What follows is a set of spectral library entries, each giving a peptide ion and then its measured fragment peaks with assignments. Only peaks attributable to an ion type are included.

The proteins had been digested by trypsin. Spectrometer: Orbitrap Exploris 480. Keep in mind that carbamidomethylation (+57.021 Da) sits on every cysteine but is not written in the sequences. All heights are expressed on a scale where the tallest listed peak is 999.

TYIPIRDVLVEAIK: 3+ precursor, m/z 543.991
129.102:68 [y1-H2O] / 130.086:67 [y1-NH3] / 136.076:84 [Y immonium] / 147.113:134 [y1] / 229.119:11 [internal VE] / 237.124:609 [a2] /
260.197:63 [y2] / 265.119:236 [b2] / 331.234:50 [y3] / 460.277:39 [y4] / 559.345:23 [y5] / 581.338:19 [internal PIRDV] /
694.424:97 [internal PIRDVL] / 886.521:12 [y8] / 1155.711:21 [y10] / 1235.741:43 [y11-NH3] / 1252.764:999 [y11] / 1348.829:16 [y12-NH3] /
1365.845:505 [y12] / 1528.898:70 [y13]
Chance of being right: 99%

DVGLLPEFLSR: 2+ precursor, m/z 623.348
120.081:223 [F immonium] / 143.118:60 [internal GL-CO] / 171.113:44 [internal GL] / 173.129:22 [internal LS-CO] / 175.119:62 [y1] / 183.149:38 [internal LP-CO] /
187.108:203 [a2] / 199.108:28 [internal PE-CO] / 201.123:39 [internal LS] / 211.145:42 [internal LP] / 215.103:95 [b2] / 227.103:29 [internal PE] /
272.125:257 [b3] / 317.175:24 [y5-H2O++] / 357.213:73 [a4] / 374.172:22 [internal PEF] / 385.208:110 [b4] / 522.304:85 [y4] /
748.398:999 [y6] / 861.481:303 [y7] / 974.567:43 [y8] / 1031.589:312 [y9]
Chance of being right: 99%

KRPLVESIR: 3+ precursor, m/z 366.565
158.092:145 [y1-NH3] / 175.119:579 [y1] / 268.177:181 [b2-NH3] / 288.203:79 [y2] / 375.235:422 [y3] / 467.346:192 [a4] /
478.313:694 [b4-NH3] / 486.264:256 [y4-H2O] / 495.339:226 [b4] / 504.277:999 [y4] / 566.411:365 [a5] / 577.381:114 [b5-NH3] /
594.408:62 [b5] / 603.347:336 [y5]
Chance of being right: 99%

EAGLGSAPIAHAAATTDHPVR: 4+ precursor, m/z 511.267
110.071:991 [H immonium] / 173.092:295 [a2] / 175.119:326 [y1] / 183.076:319 [b2-H2O] / 258.109:123 [b3] / 280.141:101 [internal AHA] /
282.182:112 [internal API] / 371.240:403 [y3] / 490.281:101 [internal PIAHA] / 508.299:768 [y4] / 724.372:113 [y6] / 825.420:294 [y7] /
896.458:355 [y8] / 967.496:654 [y9] / 1020.519:137 [y10-H2O] / 1038.532:999 [y10] / 1175.590:682 [y11] / 1246.628:550 [y12] /
1456.763:849 [y14]
Chance of being right: 99%

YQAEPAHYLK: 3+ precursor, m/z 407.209
110.071:111 [H immonium] / 129.102:115 [y1-H2O] / 130.086:80 [y1-NH3] / 136.075:999 [Y immonium] / 141.102:23 [internal PA-CO] / 147.113:128 [y1] /
169.097:20 [internal PA] / 172.108:22 [internal QA-CO] / 173.092:154 [internal AE-CO] / 183.076:36 [internal AE-H2O] / 200.103:19 [internal QA] / 201.087:70 [internal AE] /
260.197:40 [y2] / 275.103:33 [b2-NH3] / 292.129:66 [b2] / 301.130:63 [internal HY] / 306.156:70 [internal PAH] / 363.167:19 [b3] /
372.167:27 [internal AHY] / 414.213:19 [internal HYL] / 423.260:95 [y3] / 469.219:106 [internal PAHY] / 519.772:38 [y9-H2O++] / 560.319:175 [y4] /
582.303:120 [internal PAHYL] / 631.356:137 [y5] / 728.408:879 [y6] / 779.341:38 [b7-H2O] / 780.332:56 [b7-NH3] / 839.439:161 [y7-H2O] /
857.452:30 [y7] / 928.488:18 [y8] / 1038.529:21 [y9-H2O] / 1039.526:123 [y9-NH3]
Chance of being right: 99%